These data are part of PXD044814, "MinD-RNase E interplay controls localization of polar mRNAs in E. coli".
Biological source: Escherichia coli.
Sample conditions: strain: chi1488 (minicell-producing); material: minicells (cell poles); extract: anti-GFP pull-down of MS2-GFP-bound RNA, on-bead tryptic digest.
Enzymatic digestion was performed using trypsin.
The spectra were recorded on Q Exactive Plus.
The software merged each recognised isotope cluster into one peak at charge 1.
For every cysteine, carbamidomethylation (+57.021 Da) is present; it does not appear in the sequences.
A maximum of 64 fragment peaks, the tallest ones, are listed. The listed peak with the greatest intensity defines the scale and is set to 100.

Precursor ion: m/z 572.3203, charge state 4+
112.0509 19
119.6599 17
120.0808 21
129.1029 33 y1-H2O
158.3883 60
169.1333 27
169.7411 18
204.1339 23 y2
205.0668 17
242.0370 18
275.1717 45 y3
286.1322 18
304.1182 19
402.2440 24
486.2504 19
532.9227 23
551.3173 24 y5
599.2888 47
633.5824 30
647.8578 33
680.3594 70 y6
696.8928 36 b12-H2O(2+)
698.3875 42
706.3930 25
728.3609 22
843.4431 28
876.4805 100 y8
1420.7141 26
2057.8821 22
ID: QLEKDDVKLIEVPVEYIAGK
Conf.: good
PTMs: none
Calculated mass: 2285.2519 Da
Precursor error: +0.1 ppm
Matched intensity: 37%
Source protein: DNA-directed RNA polymerase subunit beta (rpoB, P0A8V4)
Species: Escherichia coli
Order not shown by the fragments: Q1-V12, P13-V14, Y16-I17, G19-K20